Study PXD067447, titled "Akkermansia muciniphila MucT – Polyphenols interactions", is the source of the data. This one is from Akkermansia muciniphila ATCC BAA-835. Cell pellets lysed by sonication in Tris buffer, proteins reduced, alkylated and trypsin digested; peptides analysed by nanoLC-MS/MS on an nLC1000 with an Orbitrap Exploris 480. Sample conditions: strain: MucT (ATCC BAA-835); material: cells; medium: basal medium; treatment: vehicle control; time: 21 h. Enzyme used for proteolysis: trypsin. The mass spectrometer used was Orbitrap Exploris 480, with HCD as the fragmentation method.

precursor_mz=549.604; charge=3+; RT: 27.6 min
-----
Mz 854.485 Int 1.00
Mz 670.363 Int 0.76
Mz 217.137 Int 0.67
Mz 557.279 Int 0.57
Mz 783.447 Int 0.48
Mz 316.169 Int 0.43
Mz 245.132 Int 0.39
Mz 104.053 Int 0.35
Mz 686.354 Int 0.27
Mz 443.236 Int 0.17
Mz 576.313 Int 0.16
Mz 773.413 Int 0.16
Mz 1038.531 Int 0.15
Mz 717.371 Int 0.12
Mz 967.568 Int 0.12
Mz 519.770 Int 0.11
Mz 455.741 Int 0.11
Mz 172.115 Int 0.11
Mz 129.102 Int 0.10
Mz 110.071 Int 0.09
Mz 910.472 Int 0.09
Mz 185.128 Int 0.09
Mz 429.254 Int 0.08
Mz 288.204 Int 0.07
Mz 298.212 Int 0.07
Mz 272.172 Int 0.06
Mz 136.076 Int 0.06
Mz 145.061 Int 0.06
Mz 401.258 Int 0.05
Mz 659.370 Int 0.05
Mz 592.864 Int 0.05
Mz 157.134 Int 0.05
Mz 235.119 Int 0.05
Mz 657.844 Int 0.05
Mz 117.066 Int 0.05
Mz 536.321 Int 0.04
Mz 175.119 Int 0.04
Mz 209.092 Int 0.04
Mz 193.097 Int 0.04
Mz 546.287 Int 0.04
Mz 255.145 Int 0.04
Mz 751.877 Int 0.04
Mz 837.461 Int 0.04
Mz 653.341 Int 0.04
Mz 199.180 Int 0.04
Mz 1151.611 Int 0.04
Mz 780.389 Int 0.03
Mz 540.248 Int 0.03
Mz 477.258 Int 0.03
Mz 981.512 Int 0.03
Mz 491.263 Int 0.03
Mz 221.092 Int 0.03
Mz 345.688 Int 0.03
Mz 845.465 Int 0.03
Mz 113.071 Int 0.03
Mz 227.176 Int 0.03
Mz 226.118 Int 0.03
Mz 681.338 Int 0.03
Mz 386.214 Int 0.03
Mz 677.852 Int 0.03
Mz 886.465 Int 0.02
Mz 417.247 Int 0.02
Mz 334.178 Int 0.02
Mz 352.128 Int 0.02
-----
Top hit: SGMGYLGAHNLEELR
Confidence: confident, 99%
Competing matches: nothing close
Mods: none
Calculated monoisotopic mass: 1645.7882 Da
Protein match: Inosine-5'-monophosphate dehydrogenase (guaB, B2UQ38)
Location: 437-451
Marked peaks: 104.053: imm. M; 110.071: imm. H; 117.066: a2+; 136.076: imm. Y; 145.061: b2+; 175.119: y1+; 288.204: y2+; 334.178: internal GYL; 417.247: y3+; 455.741: y7++; 491.263: y8++; 519.770: y9++; 546.287: y4+; 576.313: y10++; 657.844: y11++; 659.370: y5+; 686.354: y12++; 751.877: y13++; 773.413: y6+; 780.389: y14++; 910.472: y7+; 981.512: y8+; 1038.531: y9+; 1151.611: y10+